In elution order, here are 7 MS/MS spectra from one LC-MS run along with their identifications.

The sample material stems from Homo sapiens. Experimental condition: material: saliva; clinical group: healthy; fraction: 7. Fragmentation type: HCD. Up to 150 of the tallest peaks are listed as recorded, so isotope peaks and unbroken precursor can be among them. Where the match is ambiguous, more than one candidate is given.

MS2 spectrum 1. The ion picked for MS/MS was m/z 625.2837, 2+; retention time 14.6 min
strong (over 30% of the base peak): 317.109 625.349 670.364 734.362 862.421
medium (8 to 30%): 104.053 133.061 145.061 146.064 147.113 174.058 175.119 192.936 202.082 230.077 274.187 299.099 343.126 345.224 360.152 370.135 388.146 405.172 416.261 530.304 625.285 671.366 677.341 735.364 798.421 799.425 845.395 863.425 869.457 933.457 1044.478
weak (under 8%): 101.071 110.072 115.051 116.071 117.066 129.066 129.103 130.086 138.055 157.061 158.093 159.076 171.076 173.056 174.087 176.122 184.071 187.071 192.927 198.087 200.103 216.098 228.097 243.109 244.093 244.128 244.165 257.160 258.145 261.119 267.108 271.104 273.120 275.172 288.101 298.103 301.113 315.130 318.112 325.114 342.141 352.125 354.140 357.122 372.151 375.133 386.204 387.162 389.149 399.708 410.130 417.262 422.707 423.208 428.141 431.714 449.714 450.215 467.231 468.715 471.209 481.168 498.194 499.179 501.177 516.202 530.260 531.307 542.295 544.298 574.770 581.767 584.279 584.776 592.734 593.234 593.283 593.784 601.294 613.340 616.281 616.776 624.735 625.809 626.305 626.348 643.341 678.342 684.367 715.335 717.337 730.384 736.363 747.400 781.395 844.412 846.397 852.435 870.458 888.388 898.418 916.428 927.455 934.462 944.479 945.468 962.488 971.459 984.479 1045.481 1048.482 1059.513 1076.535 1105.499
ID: SGGDAQGM[+15.9949]NAAVR - 99%
PTMs: oxidation on M8
Chemical formula: C47H80N18O20S
Measured neutral mass: 1248.553 Da
Ions assigned: 101.071 [imm Q], 104.053 [imm M], 115.051 [int(GG)], 117.066 [a2], 145.061 [b2], 158.093 [y1-NH3], 159.076 [int(DA-CO)], 173.056 [int(GD)], 174.087 [a3], 175.119 [y1], 176.122 [y1 isotope], 184.071 [b3-H2O], 187.071 [int(DA)], 200.103 [int(AQ)], 202.082 [b3], 230.077 [int(GGD)], 244.093 [int(GDA)], 257.160 [y2-NH3], 274.187 [y2], 299.099 [b4-H2O], 301.113 [int(GGDA)], 315.130 [int(DAQ)], 317.109 [b4], 318.112 [b4 isotope], 345.224 [y3], 360.152 [a5], 370.135 [b5-H2O], 372.151 [int(GDAQ)], 388.146 [b5], 389.149 [b5 isotope], 416.261 [y4], 417.262 [y4 isotope], 431.714 [y8++], 467.231 [y9++], 498.194 [b6-H2O], 499.179 [b6-NH3], 516.202 [b6], 530.304 [y5], 531.307 [y5 isotope], 581.767 [y12++], 593.283 [prec-CH4SO++], 593.784 [prec-CH4SO++ isotope], 613.340 [y6-CH4SO], 616.281 [prec-H2O++], 616.776 [prec-NH3++], 625.285 [prec++], 670.364 [y7-CH4SO], 671.366 [y7-CH4SO isotope], 677.341 [y6], 678.342 [y6 isotope], 717.337 [y7-NH3], 734.362 [y7], 735.364 [y7 isotope], 736.363 [y7 2nd isotope], 798.421 [y8-CH4SO], 799.425 [y8-CH4SO isotope], 845.395 [y8-NH3], 846.397 [y8-NH3 isotope], 862.421 [y8], 863.425 [y8 isotope], 869.457 [y9-CH4SO], 870.458 [y9-CH4SO isotope], 916.428 [y9-NH3], 933.457 [y9], 934.462 [y9 isotope], 984.479 [y10-CH4SO], 1048.482 [y10], 1105.499 [y11]

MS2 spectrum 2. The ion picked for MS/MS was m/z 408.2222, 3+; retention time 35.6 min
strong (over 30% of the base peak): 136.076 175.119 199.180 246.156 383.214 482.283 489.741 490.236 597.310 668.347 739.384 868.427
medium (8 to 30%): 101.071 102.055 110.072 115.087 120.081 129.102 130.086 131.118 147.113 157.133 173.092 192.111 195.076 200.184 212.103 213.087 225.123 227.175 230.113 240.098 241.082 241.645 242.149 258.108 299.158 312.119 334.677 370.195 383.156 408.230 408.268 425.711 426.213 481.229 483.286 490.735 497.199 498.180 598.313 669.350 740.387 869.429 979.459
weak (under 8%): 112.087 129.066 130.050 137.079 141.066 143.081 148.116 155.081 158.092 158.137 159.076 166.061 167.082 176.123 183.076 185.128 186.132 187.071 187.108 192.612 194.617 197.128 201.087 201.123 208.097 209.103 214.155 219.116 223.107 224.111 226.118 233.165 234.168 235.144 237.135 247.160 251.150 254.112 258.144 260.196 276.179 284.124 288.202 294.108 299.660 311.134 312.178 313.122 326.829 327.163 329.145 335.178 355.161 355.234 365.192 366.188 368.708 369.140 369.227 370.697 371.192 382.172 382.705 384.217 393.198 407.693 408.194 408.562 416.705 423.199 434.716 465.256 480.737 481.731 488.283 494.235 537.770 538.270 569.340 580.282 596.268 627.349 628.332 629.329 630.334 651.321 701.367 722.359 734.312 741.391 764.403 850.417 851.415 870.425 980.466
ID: ILQEAADVHAR - 99%
PTMs: none
Chemical formula: C52H87N17O17
Measured neutral mass: 1221.645 Da
Ions assigned: 101.071 [imm Q], 102.055 [imm E], 110.072 [imm H], 112.087 [imm R-NH3], 115.087 [int(AA-CO)], 143.081 [int(AA)], 158.092 [y1-NH3], 159.076 [int(AD-CO)], 173.092 [int(EA-CO)], 175.119 [y1], 176.123 [y1 isotope], 183.076 [int(EA-H2O)], 187.071 [int(AD)], 192.111 [y3++], 192.612 [y3++ isotope], 199.180 [a2], 200.184 [a2 isotope], 201.087 [int(EA)], 209.103 [int(HA)], 214.155 [int(LQ-CO)], 227.175 [b2], 230.113 [int(QE-CO)], 237.135 [int(VH)], 240.098 [int(QE-H2O)], 241.645 [y4++], 242.149 [int(LQ)], 246.156 [y2], 247.160 [y2 isotope], 258.108 [int(QE)], 299.158 [y5++], 299.660 [y5++ isotope], 311.134 [int(QEA-H2O)], 329.145 [int(QEA)], 334.677 [y6++], 335.178 [y6++ isotope], 355.234 [b3], 366.188 [y3-NH3], 370.195 [y7++], 370.697 [y7++ isotope], 371.192 [int(LQE)], 383.214 [y3], 384.217 [y3 isotope], 423.199 [int(ADVH)], 425.711 [y8-H2O++], 426.213 [y8-H2O++ isotope], 434.716 [y8++], 465.256 [y4-NH3], 482.283 [y4], 483.286 [y4 isotope], 489.741 [y9-H2O++], 580.282 [y5-NH3], 597.310 [y5], 598.313 [y5 isotope], 651.321 [y6-NH3], 668.347 [y6], 669.350 [y6 isotope], 722.359 [y7-NH3], 739.384 [y7], 740.387 [y7 isotope], 741.391 [y7 2nd isotope], 850.417 [y8-H2O], 851.415 [y8-H2O isotope], 868.427 [y8], 869.429 [y8 isotope], 870.425 [y8 2nd isotope], 979.459 [y9-NH3], 980.466 [y9-NH3 isotope]

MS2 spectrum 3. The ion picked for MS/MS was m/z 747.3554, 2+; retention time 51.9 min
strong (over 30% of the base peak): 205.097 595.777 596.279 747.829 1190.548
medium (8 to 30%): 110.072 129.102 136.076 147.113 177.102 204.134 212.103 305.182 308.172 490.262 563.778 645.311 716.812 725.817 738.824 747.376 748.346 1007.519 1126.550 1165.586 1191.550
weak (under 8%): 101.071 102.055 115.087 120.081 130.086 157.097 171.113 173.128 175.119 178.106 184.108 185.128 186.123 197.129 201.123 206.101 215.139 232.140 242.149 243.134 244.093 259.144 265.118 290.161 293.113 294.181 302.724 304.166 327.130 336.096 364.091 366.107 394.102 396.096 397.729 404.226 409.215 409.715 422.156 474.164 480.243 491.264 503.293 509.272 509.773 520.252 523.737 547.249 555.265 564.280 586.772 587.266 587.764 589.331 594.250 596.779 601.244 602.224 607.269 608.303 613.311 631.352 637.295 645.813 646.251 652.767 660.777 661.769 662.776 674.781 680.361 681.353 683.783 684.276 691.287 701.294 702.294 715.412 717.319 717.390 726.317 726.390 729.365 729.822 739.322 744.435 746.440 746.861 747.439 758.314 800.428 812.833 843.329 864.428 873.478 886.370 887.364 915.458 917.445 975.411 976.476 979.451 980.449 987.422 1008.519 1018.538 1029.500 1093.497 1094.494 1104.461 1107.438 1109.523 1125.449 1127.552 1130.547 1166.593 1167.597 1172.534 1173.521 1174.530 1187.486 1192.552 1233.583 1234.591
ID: GFVPNDM[+15.9949]QVGQTGK - 99%
PTMs: oxidation on M7
Chemical formula: C63H100N18O22S
Measured neutral mass: 1492.696 Da
Ions assigned: 101.071 [imm Q], 120.081 [imm F], 129.102 [y1-H2O], 130.086 [y1-NH3], 147.113 [y1], 157.097 [int(VG)], 177.102 [a2], 178.106 [a2 isotope], 184.108 [int(PN-CO)], 186.123 [y2-H2O], 197.129 [int(VP)], 204.134 [y2], 205.097 [b2], 206.101 [b2 isotope], 212.103 [int(PN)], 304.166 [b3], 305.182 [y3], 327.130 [int(PND)], 474.164 [int(PNDM[+15.9949])], 490.262 [y5], 491.264 [y5 isotope], 547.249 [y10++], 563.778 [y11-CH4SO++], 564.280 [y11-CH4SO++ isotope], 586.772 [y11-H2O++], 587.266 [y11-NH3++], 587.764 [y11-NH3++ isotope], 589.331 [y6], 595.777 [y11++], 596.279 [y11++ isotope], 596.779 [y11++ 2nd isotope], 602.224 [int(PNDM[+15.9949]Q)], 613.311 [y12-CH4SO++], 645.311 [y12++], 645.813 [y12++ isotope], 701.294 [int(PNDM[+15.9949]QV)], 702.294 [int(PNDM[+15.9949]QV) isotope], 717.390 [y7], 800.428 [y8-CH4SO], 864.428 [y8], 915.458 [y9-CH4SO], 979.451 [y9], 980.449 [y9 isotope], 987.422 [b9-NH3], 1029.500 [y10-CH4SO], 1093.497 [y10], 1094.494 [y10 isotope], 1126.550 [y11-CH4SO], 1127.552 [y11-CH4SO isotope], 1172.534 [y11-H2O], 1173.521 [y11-NH3], 1174.530 [y11-NH3 isotope], 1190.548 [y11], 1191.550 [y11 isotope], 1192.552 [y11 2nd isotope]

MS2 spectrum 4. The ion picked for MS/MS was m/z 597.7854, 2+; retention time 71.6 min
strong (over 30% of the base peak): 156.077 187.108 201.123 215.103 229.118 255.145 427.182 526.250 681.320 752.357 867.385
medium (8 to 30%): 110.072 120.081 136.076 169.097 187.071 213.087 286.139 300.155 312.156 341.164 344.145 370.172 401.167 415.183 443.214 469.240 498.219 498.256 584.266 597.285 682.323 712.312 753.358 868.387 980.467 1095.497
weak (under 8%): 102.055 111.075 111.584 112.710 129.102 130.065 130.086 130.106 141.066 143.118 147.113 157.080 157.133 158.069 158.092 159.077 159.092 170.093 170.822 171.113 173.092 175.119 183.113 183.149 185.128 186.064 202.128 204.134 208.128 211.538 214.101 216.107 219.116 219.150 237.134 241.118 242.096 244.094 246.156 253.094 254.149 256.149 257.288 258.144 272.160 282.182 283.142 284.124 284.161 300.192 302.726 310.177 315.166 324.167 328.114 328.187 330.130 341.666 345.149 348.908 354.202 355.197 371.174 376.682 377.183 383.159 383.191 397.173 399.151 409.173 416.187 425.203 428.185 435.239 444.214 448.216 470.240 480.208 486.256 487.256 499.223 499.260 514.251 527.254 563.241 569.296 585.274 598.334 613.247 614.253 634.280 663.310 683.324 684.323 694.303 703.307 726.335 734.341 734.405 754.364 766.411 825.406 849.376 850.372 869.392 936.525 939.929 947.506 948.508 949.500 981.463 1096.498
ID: VDIDAPDVDVH - 99%
PTMs: none
Chemical formula: C51H79N13O20
Measured neutral mass: 1193.556 Da
Ions assigned: 110.072 [imm H], 111.075 [imm H isotope], 156.077 [y1], 157.080 [y1 isotope], 159.077 [int(DA-CO)], 169.097 [int(AP)], 187.071 [int(DA)], 187.108 [a2], 201.123 [int(DI-CO)], 202.128 [int(DI-CO) isotope], 213.087 [int(PD)], 215.103 [b2], 216.107 [b2 isotope], 229.118 [int(DI)], 237.134 [y2-H2O], 255.145 [y2], 256.149 [y2 isotope], 284.124 [int(DAP)], 300.155 [int(IDA)], 300.192 [a3], 310.177 [b3-H2O], 312.156 [int(PDV)], 328.187 [b3], 330.130 [int(DVD)], 341.164 [y6++], 341.666 [y6++ isotope], 344.145 [int(DID)], 345.149 [int(DID) isotope], 370.172 [y3], 371.174 [y3 isotope], 376.682 [y7++], 377.183 [y7++ isotope], 383.191 [int(APDV)], 399.151 [int(DAPD)], 415.183 [int(DIDA)], 416.187 [int(DIDA) isotope], 425.203 [b4-H2O], 427.182 [int(PDVD)], 428.185 [int(PDVD) isotope], 443.214 [b4], 444.214 [b4 isotope], 469.240 [y4], 470.240 [y4 isotope], 486.256 [a5], 514.251 [b5], 526.250 [int(PDVDV)], 527.254 [int(PDVDV) isotope], 584.266 [y5], 585.274 [y5 isotope], 663.310 [y6-H2O], 681.320 [y6], 682.323 [y6 isotope], 683.324 [y6 2nd isotope], 684.323 [y6 3rd isotope], 726.335 [b7], 734.341 [y7-H2O], 752.357 [y7], 753.358 [y7 isotope], 754.364 [y7 2nd isotope], 825.406 [b8], 849.376 [y8-H2O], 850.372 [y8-H2O isotope], 867.385 [y8], 868.387 [y8 isotope], 869.392 [y8 2nd isotope], 980.467 [y9], 981.463 [y9 isotope], 1095.497 [y10], 1096.498 [y10 isotope]

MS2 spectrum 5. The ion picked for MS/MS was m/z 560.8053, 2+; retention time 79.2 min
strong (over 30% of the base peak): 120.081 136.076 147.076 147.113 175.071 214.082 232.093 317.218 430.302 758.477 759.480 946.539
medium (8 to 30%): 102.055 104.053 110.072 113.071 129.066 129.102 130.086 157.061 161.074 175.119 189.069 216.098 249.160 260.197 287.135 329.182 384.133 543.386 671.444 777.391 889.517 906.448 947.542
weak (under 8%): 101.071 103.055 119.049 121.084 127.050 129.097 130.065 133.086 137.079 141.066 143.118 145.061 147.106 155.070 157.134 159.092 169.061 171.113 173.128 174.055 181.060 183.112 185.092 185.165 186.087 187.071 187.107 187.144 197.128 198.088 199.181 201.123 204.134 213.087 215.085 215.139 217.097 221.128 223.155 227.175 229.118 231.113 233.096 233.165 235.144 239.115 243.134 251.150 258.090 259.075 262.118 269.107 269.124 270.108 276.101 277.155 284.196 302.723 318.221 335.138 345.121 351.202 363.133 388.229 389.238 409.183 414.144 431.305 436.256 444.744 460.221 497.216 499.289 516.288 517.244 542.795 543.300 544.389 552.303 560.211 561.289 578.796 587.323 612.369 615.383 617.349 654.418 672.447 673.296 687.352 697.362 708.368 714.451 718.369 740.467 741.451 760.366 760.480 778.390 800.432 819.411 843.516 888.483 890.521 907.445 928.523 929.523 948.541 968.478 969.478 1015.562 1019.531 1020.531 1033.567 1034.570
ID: SSGMSQLIGLK - 99%
PTMs: none
Chemical formula: C47H85N13O16S
Measured neutral mass: 1119.596 Da
Ions assigned: 101.071 [imm Q], 104.053 [imm M], 127.050 [int(SG-H2O)], 129.102 [y1-H2O], 130.086 [y1-NH3], 143.118 [int(IG-CO)], 145.061 [int(SG)], 147.076 [a2], 147.113 [y1], 157.061 [b2-H2O], 161.074 [int(GM-CO)], 171.113 [int(IG)], 175.071 [b2], 189.069 [int(GM)], 198.088 [int(SQ-H2O)], 199.181 [int(LI-CO)], 214.082 [b3-H2O], 215.085 [b3-H2O isotope], 216.098 [int(SQ)], 227.175 [int(LI)], 232.093 [b3], 233.096 [b3 isotope], 258.090 [int(SGM-H2O)], 260.197 [y2], 276.101 [int(SGM)], 284.196 [int(LIG)], 317.218 [y3], 318.221 [y3 isotope], 329.182 [int(SQL)], 335.138 [a4], 345.121 [b4-H2O], 363.133 [b4], 430.302 [y4], 431.305 [y4 isotope], 436.256 [y8-H2O++], 460.221 [int(MSQL)], 543.386 [y5], 544.389 [y5 isotope], 654.418 [y6-NH3], 671.444 [y6], 672.447 [y6 isotope], 673.296 [b7-H2O], 740.467 [y7-H2O], 741.451 [y7-NH3], 758.477 [y7], 759.480 [y7 isotope], 760.480 [y7 2nd isotope], 889.517 [y8], 890.521 [y8 isotope], 928.523 [y9-H2O], 929.523 [y9-H2O isotope], 946.539 [y9], 947.542 [y9 isotope], 948.541 [y9 2nd isotope], 1015.562 [y10-H2O], 1033.567 [y10], 1034.570 [y10 isotope]

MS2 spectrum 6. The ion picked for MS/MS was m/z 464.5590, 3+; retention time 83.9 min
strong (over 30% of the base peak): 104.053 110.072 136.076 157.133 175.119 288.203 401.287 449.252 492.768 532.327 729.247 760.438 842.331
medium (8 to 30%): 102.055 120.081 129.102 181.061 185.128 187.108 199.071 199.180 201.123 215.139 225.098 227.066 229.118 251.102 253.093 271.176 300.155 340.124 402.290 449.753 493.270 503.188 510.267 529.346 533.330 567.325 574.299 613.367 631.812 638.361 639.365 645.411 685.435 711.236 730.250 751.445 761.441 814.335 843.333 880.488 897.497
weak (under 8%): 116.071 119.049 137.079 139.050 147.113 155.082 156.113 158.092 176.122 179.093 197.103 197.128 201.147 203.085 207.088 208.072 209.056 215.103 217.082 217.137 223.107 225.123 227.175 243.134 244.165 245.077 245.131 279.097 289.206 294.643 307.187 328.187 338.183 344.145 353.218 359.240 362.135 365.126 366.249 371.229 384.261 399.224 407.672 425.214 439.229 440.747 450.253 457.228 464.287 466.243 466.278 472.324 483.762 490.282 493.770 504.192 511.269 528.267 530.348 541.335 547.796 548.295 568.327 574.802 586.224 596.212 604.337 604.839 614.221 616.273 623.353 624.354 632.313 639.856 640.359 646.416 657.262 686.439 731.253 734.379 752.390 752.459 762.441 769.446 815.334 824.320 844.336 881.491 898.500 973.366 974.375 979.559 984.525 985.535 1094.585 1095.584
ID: EDYSHDLMLLR - 99%
PTMs: none
Chemical formula: C60H94N16O20S
Measured neutral mass: 1390.655 Da
Ions assigned: 102.055 [a1], 104.053 [imm M], 110.072 [imm H], 136.076 [imm Y], 137.079 [imm Y isotope], 158.092 [y1-NH3], 175.119 [y1], 176.122 [y1 isotope], 197.103 [int(SH-CO)], 199.180 [int(LL-CO)], 201.123 [int(DL-CO)], 201.147 [y3++], 207.088 [int(SH-H2O)], 217.082 [a2], 217.137 [int(LM-CO)], 223.107 [int(YS-CO)], 225.098 [int(SH)], 227.066 [b2-H2O], 227.175 [int(LL)], 229.118 [int(DL)], 245.077 [b2], 245.131 [int(LM)], 251.102 [int(YS)], 253.093 [int(HD)], 271.176 [y2-NH3], 279.097 [int(DY)], 288.203 [y2], 289.206 [y2 isotope], 340.124 [int(SHD)], 365.126 [b6-H2O++], 384.261 [y3-NH3], 401.287 [y3], 402.290 [y3 isotope], 449.252 [y7++], 449.753 [y7++ isotope], 450.253 [y7++ 2nd isotope], 483.762 [y8-H2O++], 492.768 [y8++], 493.270 [y8++ isotope], 493.770 [y8++ 2nd isotope], 503.188 [int(DYSH)], 504.192 [int(DYSH) isotope], 532.327 [y4], 533.330 [y4 isotope], 574.299 [y9++], 574.802 [y9++ isotope], 614.221 [b5-H2O], 631.812 [y10++], 632.313 [y10++ isotope], 645.411 [y5], 646.416 [y5 isotope], 729.247 [b6-H2O], 730.250 [b6-H2O isotope], 731.253 [b6-H2O 2nd isotope], 760.438 [y6], 761.441 [y6 isotope], 762.441 [y6 2nd isotope], 842.331 [b7-H2O], 843.333 [b7-H2O isotope], 844.336 [b7-H2O 2nd isotope], 897.497 [y7], 898.500 [y7 isotope], 973.366 [b8-H2O], 974.375 [b8-H2O isotope], 984.525 [y8], 985.535 [y8 isotope]

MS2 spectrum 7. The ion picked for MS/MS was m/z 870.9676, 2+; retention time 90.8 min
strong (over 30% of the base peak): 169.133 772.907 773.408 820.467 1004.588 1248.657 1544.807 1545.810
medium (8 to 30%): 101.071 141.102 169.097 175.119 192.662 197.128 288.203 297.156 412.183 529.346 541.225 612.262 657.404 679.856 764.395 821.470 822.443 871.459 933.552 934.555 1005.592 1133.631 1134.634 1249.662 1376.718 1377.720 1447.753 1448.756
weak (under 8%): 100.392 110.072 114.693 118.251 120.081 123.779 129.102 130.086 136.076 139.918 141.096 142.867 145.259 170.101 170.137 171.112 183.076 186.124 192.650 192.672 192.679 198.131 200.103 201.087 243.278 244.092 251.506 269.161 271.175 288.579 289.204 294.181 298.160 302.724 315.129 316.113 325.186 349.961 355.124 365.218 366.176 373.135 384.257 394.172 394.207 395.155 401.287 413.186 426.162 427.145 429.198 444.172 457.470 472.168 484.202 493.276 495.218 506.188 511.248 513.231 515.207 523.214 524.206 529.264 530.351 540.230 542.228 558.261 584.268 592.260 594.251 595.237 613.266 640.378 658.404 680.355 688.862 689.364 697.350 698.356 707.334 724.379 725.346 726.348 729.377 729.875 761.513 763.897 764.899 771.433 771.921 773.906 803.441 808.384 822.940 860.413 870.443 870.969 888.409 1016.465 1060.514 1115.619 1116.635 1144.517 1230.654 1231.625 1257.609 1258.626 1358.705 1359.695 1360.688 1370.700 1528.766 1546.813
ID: PVPAQDEALYQQLLR - 99%
PTMs: none
Chemical formula: C78H125N21O24
Measured neutral mass: 1739.921 Da
Ions assigned: 101.071 [imm Q], 136.076 [imm Y], 141.102 [int(PA-CO)], 169.097 [int(PA)], 169.133 [a2], 170.101 [int(PA) isotope], 170.137 [a2 isotope], 175.119 [y1], 183.076 [int(EA-H2O)], 197.128 [b2], 198.131 [b2 isotope], 200.103 [int(AQ)], 201.087 [int(EA)], 244.092 [int(QD)], 271.175 [y2-NH3], 288.203 [y2], 289.204 [y2 isotope], 294.181 [b3], 297.156 [int(PAQ)], 298.160 [int(PAQ) isotope], 315.129 [int(AQD)], 316.113 [int(DEA)], 355.124 [int(QDE-H2O)], 365.218 [b4], 373.135 [int(QDE)], 384.257 [y3-NH3], 401.287 [y3], 412.183 [int(PAQD)], 413.186 [int(PAQD) isotope], 429.198 [int(DEAL)], 444.172 [int(AQDE)], 493.276 [b5], 529.346 [y4], 530.351 [y4 isotope], 541.225 [int(PAQDE)], 542.228 [int(PAQDE) isotope], 612.262 [int(PAQDEA)], 613.266 [int(PAQDEA) isotope], 640.378 [y5-NH3], 657.404 [y5], 658.404 [y5 isotope], 679.856 [y11-H2O++], 680.355 [y11-H2O++ isotope], 688.862 [y11++], 689.364 [y11++ isotope], 724.379 [y12++], 763.897 [y13-H2O++], 764.395 [y13-NH3++], 764.899 [y13-NH3++ isotope], 772.907 [y13++], 773.408 [y13++ isotope], 773.906 [y13++ 2nd isotope], 803.441 [y6-NH3], 808.384 [b8], 820.467 [y6], 821.470 [y6 isotope], 822.443 [y14++], 822.940 [y14++ isotope], 870.969 [prec++], 933.552 [y7], 934.555 [y7 isotope], 1004.588 [y8], 1005.592 [y8 isotope], 1115.619 [y9-H2O], 1133.631 [y9], 1134.634 [y9 isotope], 1230.654 [y10-H2O], 1231.625 [y10-NH3], 1248.657 [y10], 1249.662 [y10 isotope], 1358.705 [y11-H2O], 1359.695 [y11-NH3], 1360.688 [y11-NH3 isotope], 1376.718 [y11], 1377.720 [y11 isotope], 1447.753 [y12], 1448.756 [y12 isotope], 1544.807 [y13], 1545.810 [y13 isotope], 1546.813 [y13 2nd isotope]